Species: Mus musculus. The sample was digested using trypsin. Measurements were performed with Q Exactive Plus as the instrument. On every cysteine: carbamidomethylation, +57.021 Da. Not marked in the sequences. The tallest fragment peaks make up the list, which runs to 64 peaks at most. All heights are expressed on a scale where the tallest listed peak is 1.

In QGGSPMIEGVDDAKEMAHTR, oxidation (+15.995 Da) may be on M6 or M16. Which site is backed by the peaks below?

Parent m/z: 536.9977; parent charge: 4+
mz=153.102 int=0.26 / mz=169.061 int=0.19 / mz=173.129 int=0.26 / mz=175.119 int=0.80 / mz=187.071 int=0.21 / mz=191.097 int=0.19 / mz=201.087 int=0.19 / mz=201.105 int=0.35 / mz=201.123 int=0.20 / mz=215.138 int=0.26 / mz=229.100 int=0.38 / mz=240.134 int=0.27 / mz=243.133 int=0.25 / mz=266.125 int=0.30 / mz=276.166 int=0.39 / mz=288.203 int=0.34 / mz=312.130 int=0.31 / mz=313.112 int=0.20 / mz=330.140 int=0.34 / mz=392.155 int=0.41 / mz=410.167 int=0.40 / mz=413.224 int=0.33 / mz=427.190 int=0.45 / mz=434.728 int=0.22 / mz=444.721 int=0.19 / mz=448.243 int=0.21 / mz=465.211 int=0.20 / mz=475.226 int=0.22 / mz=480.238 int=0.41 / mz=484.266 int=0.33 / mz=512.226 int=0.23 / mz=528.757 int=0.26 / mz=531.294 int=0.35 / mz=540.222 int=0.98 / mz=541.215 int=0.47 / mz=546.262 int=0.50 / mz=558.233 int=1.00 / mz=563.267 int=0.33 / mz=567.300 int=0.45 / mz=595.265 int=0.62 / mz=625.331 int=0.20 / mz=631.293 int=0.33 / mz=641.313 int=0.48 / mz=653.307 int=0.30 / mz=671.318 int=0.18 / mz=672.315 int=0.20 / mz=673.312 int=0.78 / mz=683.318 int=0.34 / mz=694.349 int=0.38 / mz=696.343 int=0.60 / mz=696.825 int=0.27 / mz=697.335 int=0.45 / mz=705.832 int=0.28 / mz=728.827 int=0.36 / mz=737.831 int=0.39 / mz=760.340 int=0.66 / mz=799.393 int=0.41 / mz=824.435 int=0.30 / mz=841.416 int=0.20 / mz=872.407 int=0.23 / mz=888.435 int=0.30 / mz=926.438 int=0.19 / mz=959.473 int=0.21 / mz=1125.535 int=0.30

The modification is placed on M16, which gives QGGSPMIEGVDDAKEM(ox)AHTR. The fragment evidence, b6 at 558.233, y12^2+ at 673.312 and y6 at 760.340, agrees with M16 but not with M6.

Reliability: 0.99
Ion assignments: 558.233 [b6], 540.222 [b6-H2O], 175.119 [y1], 673.312 [y12^2+], 760.340 [y6], 595.265 [y10^2+], 696.343 [y6-CH4SO], 641.313 [y12-CH4SO^2+], 427.190 [b5], 567.300 [y5-CH4SO], 480.238 [y8^2+], 410.167 [b5-NH3], 737.831 [y13^2+], 276.166 [y2], 229.100 [PM internal], 728.827 [y13-H2O^2+], 201.105 [PM-CO internal], 330.140 [b4], 563.267 [y10-CH4SO^2+], 413.224 [y3], 484.266 [y4], 631.293 [y5], 312.130 [b4-H2O], 888.435 [y7], 653.307 [b7-H2O], 824.435 [y7-CH4SO], 705.832 [y13-CH4SO^2+], 215.138 [IE-CO internal], 243.133 [IE internal], 187.071 [EG internal], 959.473 [y8], 448.243 [y8-CH4SO^2+], 313.112 [b4-NH3], 169.061 [b2-NH3], 444.721 [y7^2+], 671.318 [b7]